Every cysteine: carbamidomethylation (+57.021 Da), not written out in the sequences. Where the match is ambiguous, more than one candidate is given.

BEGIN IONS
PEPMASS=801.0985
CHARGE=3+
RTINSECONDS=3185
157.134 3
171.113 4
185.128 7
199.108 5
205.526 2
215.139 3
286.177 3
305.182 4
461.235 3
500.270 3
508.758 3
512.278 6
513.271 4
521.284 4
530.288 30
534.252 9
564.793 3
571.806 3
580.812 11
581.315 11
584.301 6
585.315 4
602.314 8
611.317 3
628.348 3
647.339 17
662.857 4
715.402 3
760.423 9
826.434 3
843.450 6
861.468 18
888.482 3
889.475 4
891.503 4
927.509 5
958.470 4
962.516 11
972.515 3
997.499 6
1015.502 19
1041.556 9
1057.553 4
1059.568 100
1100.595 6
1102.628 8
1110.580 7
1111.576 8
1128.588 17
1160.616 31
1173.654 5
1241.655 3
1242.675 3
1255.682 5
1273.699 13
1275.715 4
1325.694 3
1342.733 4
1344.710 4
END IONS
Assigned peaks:
| m/z | ion |
|---|---|
| 305.18 | y3 +TGK |
| 534.25 | y5 +ND |
| 647.34 | y6 +I |
| 760.42 | y7 +I |
| 861.47 | y8 +T |
| 962.52 | y9 +T |
| 1059.57 | y10 +P |
| 530.29 | y10++ |
| 1160.62 | y11 +T |
| 580.81 | y11++ |
| 1273.70 | y12 +L |
| 185.13 | b2 +LA |
| 286.18 | b3 +T |
| 602.31 | b7 |
| 715.40 | b8 +L |
| 843.45 | b9 +Q |
| 1015.50 | b11 +DG |
| 1128.59 | b12 +L |
| 1342.73 | b14 +LT |
| 1041.56 | y10-H2O |
| 521.28 | y10-H2O++ |
| 571.81 | y11-H2O++ |
| 1255.68 | y12-H2O |
| 628.35 | y12-H2O++ |
| 513.27 | b6-H2O |
| 584.30 | b7-H2O |
| 826.43 | b9-NH3 |
| 997.50 | b11-H2O |
| 1110.58 | b12-H2O |
| 1325.69 | b14-NH3 |
| 157.13 | a2 |
| 1100.60 | a12 |
| 171.11 | int(GL) |
| 199.11 | int(TP) |
| 215.14 | int(LT) |
| 581.32 | y11++ iso1 |
| 1111.58 | b12-H2O iso1 |
Ranked matches: {"LATSSAALQDGLLTPTTIINDTGK": "very high, 99%"}
Modified residues: none | Formula: C103H177N27O38 | Calculated monoisotopic mass: 2400.2748 Da | Mass error: -0.5 ppm | Share of listed intensity explained: 83% | Cleavages seen: 15 of 23 | Residues whose order the peaks leave open: L1-A2, S4-A7, D10-G11, N20-D21, T22-K24

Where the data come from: Taxon: Ferrimicrobium acidiphilum DSM 19497. Recorded for this sample: strain: DSM 19497; material: cells. The peptides come from proteins digested with trypsin. Instrument = Orbitrap Fusion; fragmentation = HCD.